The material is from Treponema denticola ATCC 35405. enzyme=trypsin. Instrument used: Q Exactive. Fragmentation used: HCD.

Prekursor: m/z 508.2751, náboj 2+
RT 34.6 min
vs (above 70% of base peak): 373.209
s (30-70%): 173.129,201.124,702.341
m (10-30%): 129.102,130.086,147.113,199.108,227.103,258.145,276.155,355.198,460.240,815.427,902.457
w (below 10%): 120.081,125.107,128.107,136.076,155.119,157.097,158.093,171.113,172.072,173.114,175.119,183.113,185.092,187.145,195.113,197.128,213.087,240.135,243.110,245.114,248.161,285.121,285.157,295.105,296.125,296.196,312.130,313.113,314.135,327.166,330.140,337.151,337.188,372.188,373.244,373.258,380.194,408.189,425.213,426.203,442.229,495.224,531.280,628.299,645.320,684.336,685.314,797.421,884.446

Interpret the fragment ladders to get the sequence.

The precursor appears at m/z 508.2751 with charge 2+; its neutral mass is 1014.536 Da.

Reading from the C-terminal end, the y series starts at water plus a proton (19.018):
y1 147.113: +128.095 = K
y2 276.155: +129.042 = E
y3 373.209: +97.054 = P
y4 460.240: +87.031 = S
y5 531.280: +71.040 = A
y6 645.320: +114.040 = N
y7 702.341: +57.021 = G
y8 815.427: +113.086 = L/I
y9 902.457: +87.030 = S
The whole peptide (MH+) lies 113.09 above the last y ion, matching L/I

The peptide assignment is ISIGNASPEK, for which the calculated mass is 1014.535 Da. The steps do not tell L from I, so the letters chosen there are not shown by the ladders.

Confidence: 99%
Fragment annotation: y3 at 373.209 | a2 at 173.129 | y7 at 702.341 | b2 at 201.124 | int PE at 227.103 | y4 at 460.240 | y9 at 902.457 | y1 at 147.113 | y1-H2O at 129.102 | y8 at 815.427 | y2-H2O at 258.145 | y1-NH3 at 130.086 | y3-H2O at 355.198 | y2 at 276.155 | int PE-CO at 199.108 | y5 at 531.280 | y6 at 645.320 | b2-H2O at 183.113 | int GNA at 243.110 | y4-H2O at 442.229 | int SP at 185.092 | int GN at 172.072 | y9-H2O at 884.446 | int IGN at 285.157 | int IG at 171.113 | int SPE at 314.135 | y7-H2O at 684.336 | y7-NH3 at 685.314 | int GNAS at 330.140 | int SP-CO at 157.097 | y6-NH3 at 628.299 | y8-H2O at 797.421 | int SPE-H2O at 296.125 | int SIGN at 372.188 | b3-H2O at 296.196